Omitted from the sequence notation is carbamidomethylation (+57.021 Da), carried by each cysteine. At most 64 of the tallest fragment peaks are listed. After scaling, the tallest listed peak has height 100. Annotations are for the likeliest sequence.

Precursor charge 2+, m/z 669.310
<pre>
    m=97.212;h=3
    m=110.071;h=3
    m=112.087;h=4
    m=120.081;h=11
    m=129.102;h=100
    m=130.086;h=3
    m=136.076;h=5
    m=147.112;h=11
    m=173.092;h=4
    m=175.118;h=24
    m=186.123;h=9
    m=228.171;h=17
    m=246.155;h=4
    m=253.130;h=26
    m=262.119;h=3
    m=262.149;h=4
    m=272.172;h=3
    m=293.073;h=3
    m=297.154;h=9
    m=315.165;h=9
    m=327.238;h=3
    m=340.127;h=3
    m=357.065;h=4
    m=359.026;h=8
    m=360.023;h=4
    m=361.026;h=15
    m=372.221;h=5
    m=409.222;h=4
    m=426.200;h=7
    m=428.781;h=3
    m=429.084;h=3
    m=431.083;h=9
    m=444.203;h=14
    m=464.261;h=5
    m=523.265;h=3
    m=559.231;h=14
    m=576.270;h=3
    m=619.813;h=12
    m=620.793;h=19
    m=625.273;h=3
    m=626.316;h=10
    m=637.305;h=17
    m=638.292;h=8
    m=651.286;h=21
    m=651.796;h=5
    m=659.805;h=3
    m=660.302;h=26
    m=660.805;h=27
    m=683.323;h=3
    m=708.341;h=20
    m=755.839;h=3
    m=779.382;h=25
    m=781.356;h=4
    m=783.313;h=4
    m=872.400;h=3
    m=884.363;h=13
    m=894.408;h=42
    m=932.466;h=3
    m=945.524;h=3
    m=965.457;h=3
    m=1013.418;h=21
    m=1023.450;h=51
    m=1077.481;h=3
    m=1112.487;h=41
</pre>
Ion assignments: 112.087 (immonium R-NH3) | 136.076 (immonium Y) | 175.118 (y1) | 186.123 (int GK) | 246.155 (y2) | 297.154 (b3-H2O) | 315.165 (b3) | 409.222 (y3) | 426.200 (b4-H2O) | 444.203 (b4) | 523.265 (y4) | 559.231 (b5) | 576.270 (y10++) | 637.305 (y5) | 660.302 (precursor-H2O++) | 660.805 (precursor-NH3++) | 708.341 (y6) | 779.382 (y7) | 894.408 (y8) | 1023.450 (y9)
Candidate: [+42.0106]-SGKEDAANNYAR [almost certain, 99%]
Formula: C54H84N18O22
Monoisotopic mass: 1336.6008 Da
Backbone bonds with an ion: 10 of 11
Protein's organism: Homo sapiens

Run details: Material from Homo sapiens was analysed. Sample conditions: material: glioblastoma cell line cells. Fragmentation: HCD.